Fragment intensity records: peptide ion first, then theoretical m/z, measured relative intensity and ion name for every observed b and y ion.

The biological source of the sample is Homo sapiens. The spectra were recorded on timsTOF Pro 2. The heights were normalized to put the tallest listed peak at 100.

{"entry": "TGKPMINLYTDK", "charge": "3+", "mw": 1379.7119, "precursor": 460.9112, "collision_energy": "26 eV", "masses": [262.140, 363.187, 371.699, 377.193, 384.224, 515.265, 526.251, 547.781, 611.829, 628.349, 639.335, 640.339, 742.392, 753.378, 855.476, 866.462, 997.502, 1094.555], "heights": [38, 96, 51, 31, 29, 42, 100, 54, 35, 6, 41, 23, 45, 48, 6, 6, 22, 27], "ann": ["y2", "y3", "b7++", "y6++", "b4", "b5", "y4", "y9++", "y10++", "b6", "y5", "y11++", "b7", "y6", "b8", "y7", "y8", "y9"]}

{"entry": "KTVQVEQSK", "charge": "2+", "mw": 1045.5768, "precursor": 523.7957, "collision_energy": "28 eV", "masses": [230.150, 362.203, 491.246, 556.345, 590.314, 685.388, 718.373, 813.446, 817.441, 900.479, 918.489], "heights": [41, 45, 89, 46, 100, 12, 59, 19, 83, 57, 65], "ann": ["b2", "y3", "y4", "b5", "y5", "b6", "y6", "b7", "y7", "b8", "y8"]}

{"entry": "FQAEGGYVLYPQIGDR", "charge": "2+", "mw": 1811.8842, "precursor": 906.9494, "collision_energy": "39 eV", "masses": [276.134, 347.167, 347.171, 460.251, 476.214, 533.235, 588.310, 590.257, 685.363, 753.320, 848.426, 852.389, 961.510, 965.473, 1060.579, 1128.536, 1223.642, 1280.663, 1337.685, 1466.727, 1537.765], "heights": [59, 23, 31, 8, 21, 9, 26, 26, 100, 29, 63, 18, 37, 35, 17, 33, 15, 25, 12, 4, 10], "ann": ["b2", "y3", "b3", "y4", "b4", "b5", "y5", "b6", "y6", "b7", "y7", "b8", "y8", "b9", "y9", "b10", "y10", "y11", "y12", "y13", "y14"]}

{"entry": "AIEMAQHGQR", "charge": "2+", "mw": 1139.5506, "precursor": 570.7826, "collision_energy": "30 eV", "masses": [314.171, 360.199, 445.212, 497.258, 516.249, 625.316, 696.354, 781.366, 827.394, 956.437], "heights": [45, 87, 93, 71, 100, 98, 48, 29, 12, 26], "ann": ["b3", "y3", "b4", "y4", "b5", "y5", "y6", "b7", "y7", "y8"]}

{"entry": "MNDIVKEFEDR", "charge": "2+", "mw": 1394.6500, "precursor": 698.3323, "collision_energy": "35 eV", "masses": [290.146, 361.118, 419.188, 474.202, 566.257, 573.270, 695.299, 823.394, 830.408, 922.463, 977.476, 1035.547, 1106.519, 1150.574], "heights": [100, 62, 21, 49, 58, 80, 79, 48, 58, 41, 14, 44, 42, 45], "ann": ["y2", "b3", "y3", "b4", "y4", "b5", "y5", "y6", "b7", "y7", "b8", "y8", "b9", "y9"]}

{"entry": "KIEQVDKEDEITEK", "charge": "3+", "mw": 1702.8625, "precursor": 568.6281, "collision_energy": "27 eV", "masses": [242.186, 276.155, 371.229, 377.203, 485.764, 490.287, 496.251, 499.287, 543.277, 553.764, 598.356, 603.298, 607.799, 619.330, 664.341, 667.328, 713.383, 731.849, 734.357, 779.386, 788.391, 841.478, 863.399, 991.494, 1085.547, 1106.521, 1205.590, 1214.590], "heights": [43, 41, 64, 49, 49, 79, 60, 35, 46, 44, 59, 24, 26, 51, 42, 94, 40, 77, 53, 66, 100, 39, 57, 20, 20, 38, 30, 14], "ann": ["b2", "y2", "b3", "y3", "b8++", "y4", "y8++", "b4", "b9++", "y9++", "b5", "y10++", "b10++", "y5", "b11++", "y11++", "b6", "y12++", "y6", "b13++", "y13++", "b7", "y7", "y8", "b9", "y9", "y10", "b10"]}

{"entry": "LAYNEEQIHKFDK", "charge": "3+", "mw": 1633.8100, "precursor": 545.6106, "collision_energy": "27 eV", "masses": [262.140, 269.155, 394.227, 409.208, 522.777, 537.303, 587.299, 644.320, 674.362, 687.346, 725.852, 761.370, 787.446, 848.378, 915.505, 1044.547, 1173.590, 1287.633], "heights": [36, 6, 64, 24, 55, 44, 49, 27, 34, 32, 100, 67, 25, 15, 42, 29, 38, 17], "ann": ["y2", "y4++", "y6++", "y3", "y8++", "y4", "y9++", "y10++", "y5", "b11++", "y11++", "y12++", "y6", "b7", "y7", "y8", "y9", "y10"]}

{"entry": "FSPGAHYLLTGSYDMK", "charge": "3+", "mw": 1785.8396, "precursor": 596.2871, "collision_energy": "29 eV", "masses": [597.278, 643.276, 700.297, 728.350, 776.877, 801.345, 820.393, 873.425, 914.429, 986.509], "heights": [58, 23, 23, 23, 100, 34, 40, 27, 10, 21], "ann": ["b6", "y5", "y6", "y13++", "y14++", "y7", "y15++", "b8", "y8", "b9"]}

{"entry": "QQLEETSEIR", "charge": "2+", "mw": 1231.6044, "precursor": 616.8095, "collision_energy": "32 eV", "masses": [257.124, 288.203, 370.208, 417.246, 499.251, 504.278, 605.325, 628.294, 729.341, 734.368, 863.411, 976.495, 1104.553], "heights": [44, 35, 32, 20, 12, 42, 84, 17, 15, 100, 86, 85, 13], "ann": ["b2", "y2", "b3", "y3", "b4", "y4", "y5", "b5", "b6", "y6", "y7", "y8", "y9"]}

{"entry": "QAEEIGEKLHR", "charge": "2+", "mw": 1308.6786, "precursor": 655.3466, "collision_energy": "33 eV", "masses": [312.178, 329.146, 425.262, 458.188, 553.357, 571.272, 682.399, 739.421, 757.336, 852.505, 885.431, 981.548, 1110.590, 1135.574, 1181.627], "heights": [44, 59, 66, 47, 32, 21, 100, 74, 20, 72, 18, 39, 20, 27, 43], "ann": ["y2", "b3", "y3", "b4", "y4", "b5", "y5", "y6", "b7", "y7", "b8", "y8", "y9", "b10", "y10"]}

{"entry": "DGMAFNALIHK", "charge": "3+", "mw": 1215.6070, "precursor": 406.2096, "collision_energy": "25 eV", "masses": [284.172, 348.214, 375.133, 397.256, 421.748, 457.266, 510.340, 522.202, 581.377, 695.420, 842.488, 913.525], "heights": [100, 65, 48, 63, 87, 67, 48, 50, 52, 82, 71, 20], "ann": ["y2", "y6++", "b4", "y3", "y7++", "y8++", "y4", "b5", "y5", "y6", "y7", "y8"]}

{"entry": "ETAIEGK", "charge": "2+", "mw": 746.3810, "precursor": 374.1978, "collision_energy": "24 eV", "masses": [333.177, 415.219, 446.261, 517.298, 601.283, 618.346], "heights": [100, 32, 39, 35, 27, 19], "ann": ["y3", "b4", "y4", "y5", "b6", "y6"]}

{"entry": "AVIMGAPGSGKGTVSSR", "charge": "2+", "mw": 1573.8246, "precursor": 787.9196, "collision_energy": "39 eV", "masses": [284.197, 448.251, 472.259, 543.296, 606.321, 784.402, 935.490, 1032.543, 1160.602], "heights": [53, 14, 100, 67, 63, 28, 47, 69, 32], "ann": ["b3", "y4", "b5", "b6", "y6", "b9", "y10", "y11", "y13"]}